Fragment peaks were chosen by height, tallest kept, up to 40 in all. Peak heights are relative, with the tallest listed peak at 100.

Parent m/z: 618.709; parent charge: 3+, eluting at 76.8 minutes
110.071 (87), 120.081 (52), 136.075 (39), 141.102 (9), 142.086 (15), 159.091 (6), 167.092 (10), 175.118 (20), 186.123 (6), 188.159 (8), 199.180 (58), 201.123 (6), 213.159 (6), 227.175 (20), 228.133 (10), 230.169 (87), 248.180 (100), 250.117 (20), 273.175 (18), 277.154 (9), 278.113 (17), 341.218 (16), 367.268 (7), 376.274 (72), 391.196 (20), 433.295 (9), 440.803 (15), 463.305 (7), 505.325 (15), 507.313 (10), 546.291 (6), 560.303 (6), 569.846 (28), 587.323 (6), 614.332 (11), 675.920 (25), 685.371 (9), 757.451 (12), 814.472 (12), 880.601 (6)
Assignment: LINYLVEEFK(tmt)K(tmt)
Probability: 99%
Modifications: a TMT 6/10/11-plex tag on K10 and a TMT 6/10/11-plex tag on K11
Molecular formula: C83[13C]8H146N16[15N]2O22
Calculated monoisotopic mass: 1853.1068 Da
Explained intensity: 61%
Bonds covered: 8 of 10
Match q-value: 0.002
Neutral mass: 1853.105 Da
Stretches of unproven order: L5-V6
Peaks accounted for:
110.071 87 ?
120.081 52 imm F
136.075 39 imm Y
141.102 9 ?
142.086 15 ?
159.091 6 ?
167.092 10 ?
175.118 20 ?
186.123 6 ?
188.159 8 ?
199.180 58 a2
201.123 6 ?
213.159 6 int(LV)
227.175 20 b2
228.133 10 int(IN)
230.169 87 cleaved tag
248.180 100 ?
250.117 20 int(NY-CO)
273.175 18 ?
277.154 9 int(YL)
278.113 17 int(NY)
341.218 16 b3
367.268 7 y2(2+)
376.274 72 y1
391.196 20 int(INY)
433.295 9 ?
440.803 15 y3(2+)
463.305 7 ?
505.325 15 y4(2+)
507.313 10 ?
546.291 6 ?
560.303 6 ?
569.846 28 y5(2+)
587.323 6 ?
614.332 11 ?
675.920 25 y7(2+)
685.371 9 ?
757.451 12 y8(2+)
814.472 12 y9(2+)
880.601 6 y3

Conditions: Protease: trypsin.